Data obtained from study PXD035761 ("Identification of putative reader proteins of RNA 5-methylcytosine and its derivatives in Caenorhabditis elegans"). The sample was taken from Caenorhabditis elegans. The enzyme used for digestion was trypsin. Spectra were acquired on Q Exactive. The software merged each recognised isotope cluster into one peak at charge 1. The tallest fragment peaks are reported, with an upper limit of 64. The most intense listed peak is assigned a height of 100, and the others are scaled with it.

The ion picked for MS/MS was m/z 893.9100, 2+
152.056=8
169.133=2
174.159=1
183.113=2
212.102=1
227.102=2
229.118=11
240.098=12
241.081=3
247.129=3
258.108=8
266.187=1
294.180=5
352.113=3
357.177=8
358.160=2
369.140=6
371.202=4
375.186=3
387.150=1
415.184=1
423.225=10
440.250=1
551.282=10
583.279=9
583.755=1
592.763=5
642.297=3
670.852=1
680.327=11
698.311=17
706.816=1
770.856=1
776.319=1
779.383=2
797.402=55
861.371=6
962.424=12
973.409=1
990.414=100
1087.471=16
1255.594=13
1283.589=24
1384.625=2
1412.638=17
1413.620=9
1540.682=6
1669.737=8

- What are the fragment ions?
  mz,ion
227.102,int(EP)
229.118,y2-H2O
247.129,y2
258.108,int(Q[+0.9840]Q)
294.180,int(PPV)
357.177,y3-H2O
358.160,y3-NH3
369.140,int(Q[+0.9840]QE-H2O)
371.202,b3
375.186,y3
387.150,int(Q[+0.9840]QE)
423.225,int(EPPV)
551.282,int(PPVQ[+0.9840]Q)
583.279,b5
583.755,b10-H2O++
592.763,b10++
642.297,b11++
680.327,int(PPVQ[+0.9840]QE)
698.311,b6
706.816,b12++
770.856,b13++
779.383,y7-H2O
797.402,y7
861.371,b7
962.424,a8
990.414,b8
1087.471,b9
1255.594,a11
1283.589,b11
1412.638,b12
1540.682,b13
1669.737,b14

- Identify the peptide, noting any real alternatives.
    VDRPDDYEPPVQ[+0.9840]QEV, 0.99

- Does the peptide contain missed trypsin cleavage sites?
  The peptide contains none.

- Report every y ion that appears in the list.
  y2, y3 and y7.

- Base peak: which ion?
  The signal at m/z 990.414 is annotated b8: the first 8 residues (VDRPDDYE), charge 1+.